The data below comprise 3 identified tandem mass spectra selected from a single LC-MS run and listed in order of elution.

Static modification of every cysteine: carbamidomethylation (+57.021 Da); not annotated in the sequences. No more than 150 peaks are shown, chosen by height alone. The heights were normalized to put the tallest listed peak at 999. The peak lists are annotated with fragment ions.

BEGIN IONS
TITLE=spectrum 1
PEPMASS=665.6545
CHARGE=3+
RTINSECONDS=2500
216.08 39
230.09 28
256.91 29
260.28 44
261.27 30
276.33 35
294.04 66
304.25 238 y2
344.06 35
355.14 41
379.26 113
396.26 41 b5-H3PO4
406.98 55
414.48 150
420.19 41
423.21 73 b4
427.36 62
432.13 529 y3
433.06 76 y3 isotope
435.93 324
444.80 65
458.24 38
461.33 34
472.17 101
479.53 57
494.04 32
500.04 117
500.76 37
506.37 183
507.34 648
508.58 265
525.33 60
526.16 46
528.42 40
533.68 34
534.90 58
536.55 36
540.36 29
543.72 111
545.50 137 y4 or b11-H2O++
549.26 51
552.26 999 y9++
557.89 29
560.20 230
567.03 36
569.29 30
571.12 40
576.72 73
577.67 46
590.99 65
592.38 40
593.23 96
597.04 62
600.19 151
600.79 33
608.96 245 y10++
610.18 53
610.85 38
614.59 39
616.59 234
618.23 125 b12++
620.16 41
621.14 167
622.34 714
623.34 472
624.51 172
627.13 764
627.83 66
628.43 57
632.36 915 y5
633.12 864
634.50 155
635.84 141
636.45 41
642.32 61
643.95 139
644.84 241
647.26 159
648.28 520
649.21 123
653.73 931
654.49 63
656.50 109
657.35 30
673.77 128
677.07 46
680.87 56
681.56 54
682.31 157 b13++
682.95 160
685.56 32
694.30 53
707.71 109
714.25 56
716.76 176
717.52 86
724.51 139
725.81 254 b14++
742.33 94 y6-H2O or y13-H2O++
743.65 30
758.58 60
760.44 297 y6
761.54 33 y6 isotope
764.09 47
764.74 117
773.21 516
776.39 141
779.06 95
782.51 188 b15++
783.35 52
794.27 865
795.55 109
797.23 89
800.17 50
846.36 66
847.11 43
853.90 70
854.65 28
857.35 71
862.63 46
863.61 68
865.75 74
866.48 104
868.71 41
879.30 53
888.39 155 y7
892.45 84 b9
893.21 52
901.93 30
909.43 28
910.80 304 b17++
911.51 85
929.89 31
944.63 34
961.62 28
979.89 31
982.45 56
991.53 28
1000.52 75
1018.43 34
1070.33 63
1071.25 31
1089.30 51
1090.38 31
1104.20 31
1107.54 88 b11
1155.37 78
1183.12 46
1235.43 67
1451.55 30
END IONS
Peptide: S(+79.97)PGTATLALSQQQSLQER (fairly high); alternatively SPGT(+79.97)ATLALSQQQSLQER (very low)

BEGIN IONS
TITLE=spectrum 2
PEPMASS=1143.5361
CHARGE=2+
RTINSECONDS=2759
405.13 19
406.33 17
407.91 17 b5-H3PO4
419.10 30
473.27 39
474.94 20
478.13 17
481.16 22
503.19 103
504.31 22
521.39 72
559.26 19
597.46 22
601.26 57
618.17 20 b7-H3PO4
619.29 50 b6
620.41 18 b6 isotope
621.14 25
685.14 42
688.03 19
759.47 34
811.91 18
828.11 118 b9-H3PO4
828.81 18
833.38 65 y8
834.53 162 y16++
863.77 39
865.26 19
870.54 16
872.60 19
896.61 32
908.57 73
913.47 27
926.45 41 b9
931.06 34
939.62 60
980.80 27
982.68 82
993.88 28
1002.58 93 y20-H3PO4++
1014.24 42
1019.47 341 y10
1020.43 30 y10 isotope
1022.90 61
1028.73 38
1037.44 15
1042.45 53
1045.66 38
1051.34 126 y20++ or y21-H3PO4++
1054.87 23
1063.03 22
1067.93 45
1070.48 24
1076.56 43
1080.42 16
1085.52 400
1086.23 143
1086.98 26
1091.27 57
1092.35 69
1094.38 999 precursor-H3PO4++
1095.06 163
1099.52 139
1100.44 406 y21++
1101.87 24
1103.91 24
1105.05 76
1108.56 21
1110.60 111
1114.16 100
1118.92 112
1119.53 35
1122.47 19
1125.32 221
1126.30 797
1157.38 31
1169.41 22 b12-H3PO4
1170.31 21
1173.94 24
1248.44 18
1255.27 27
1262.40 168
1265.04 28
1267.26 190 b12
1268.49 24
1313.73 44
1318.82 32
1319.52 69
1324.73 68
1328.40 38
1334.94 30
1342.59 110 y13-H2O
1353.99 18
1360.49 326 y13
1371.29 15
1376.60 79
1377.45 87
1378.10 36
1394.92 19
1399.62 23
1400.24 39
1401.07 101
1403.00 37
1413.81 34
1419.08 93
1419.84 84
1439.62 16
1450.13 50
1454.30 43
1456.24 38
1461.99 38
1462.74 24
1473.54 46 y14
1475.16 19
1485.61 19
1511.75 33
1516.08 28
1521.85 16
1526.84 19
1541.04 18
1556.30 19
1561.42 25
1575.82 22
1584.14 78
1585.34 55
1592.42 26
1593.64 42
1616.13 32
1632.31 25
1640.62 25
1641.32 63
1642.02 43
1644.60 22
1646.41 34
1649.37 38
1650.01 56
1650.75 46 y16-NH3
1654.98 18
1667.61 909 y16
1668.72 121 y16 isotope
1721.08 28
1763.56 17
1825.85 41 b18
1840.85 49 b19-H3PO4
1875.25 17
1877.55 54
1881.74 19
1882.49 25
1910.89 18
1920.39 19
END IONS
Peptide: SPGS(+79.97)PLPPLPEDGEGSEVINSK (fairly high)

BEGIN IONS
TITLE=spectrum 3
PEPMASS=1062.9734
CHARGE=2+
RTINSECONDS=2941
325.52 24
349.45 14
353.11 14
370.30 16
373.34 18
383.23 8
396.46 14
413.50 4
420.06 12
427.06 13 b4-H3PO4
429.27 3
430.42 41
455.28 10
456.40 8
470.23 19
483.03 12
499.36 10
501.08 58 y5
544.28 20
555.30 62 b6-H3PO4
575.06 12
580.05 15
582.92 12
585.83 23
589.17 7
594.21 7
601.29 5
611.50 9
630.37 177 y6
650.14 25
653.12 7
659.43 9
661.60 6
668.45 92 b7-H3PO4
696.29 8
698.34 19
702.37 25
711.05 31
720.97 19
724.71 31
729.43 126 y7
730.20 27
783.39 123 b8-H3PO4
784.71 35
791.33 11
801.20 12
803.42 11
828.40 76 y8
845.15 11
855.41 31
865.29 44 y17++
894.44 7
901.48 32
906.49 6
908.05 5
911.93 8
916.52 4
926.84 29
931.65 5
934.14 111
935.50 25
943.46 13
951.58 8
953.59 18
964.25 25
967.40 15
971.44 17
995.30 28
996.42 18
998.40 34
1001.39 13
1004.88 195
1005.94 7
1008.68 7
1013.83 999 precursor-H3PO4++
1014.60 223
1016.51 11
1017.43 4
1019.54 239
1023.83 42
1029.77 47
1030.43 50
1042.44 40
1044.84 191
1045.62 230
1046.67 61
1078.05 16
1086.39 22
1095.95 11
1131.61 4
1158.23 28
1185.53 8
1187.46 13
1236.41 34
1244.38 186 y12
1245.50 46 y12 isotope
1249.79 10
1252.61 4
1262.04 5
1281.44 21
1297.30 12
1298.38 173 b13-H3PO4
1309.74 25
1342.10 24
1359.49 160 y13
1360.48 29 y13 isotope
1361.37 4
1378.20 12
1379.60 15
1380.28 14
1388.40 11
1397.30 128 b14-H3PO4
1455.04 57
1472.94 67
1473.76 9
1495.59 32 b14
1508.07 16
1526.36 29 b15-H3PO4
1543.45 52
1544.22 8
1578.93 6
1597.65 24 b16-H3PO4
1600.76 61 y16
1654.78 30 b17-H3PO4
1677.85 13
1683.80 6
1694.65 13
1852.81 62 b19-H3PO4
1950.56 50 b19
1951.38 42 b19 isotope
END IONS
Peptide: LS(+79.97)DEGALDGEDDVVEAGVVR (high)

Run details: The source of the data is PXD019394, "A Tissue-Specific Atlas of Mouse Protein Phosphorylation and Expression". Species: Mus musculus. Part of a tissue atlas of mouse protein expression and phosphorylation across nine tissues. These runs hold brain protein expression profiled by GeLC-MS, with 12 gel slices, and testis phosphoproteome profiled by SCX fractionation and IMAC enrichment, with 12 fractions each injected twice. Sample conditions: run type: fraction series; material: testis; extract: phosphopeptides, SCX-IMAC enrichment; fraction: 3. Digestion was done with trypsin. Instrument and fragmentation method: LTQ Orbitrap, CID. Fragment tolerance: 0.5 m/z.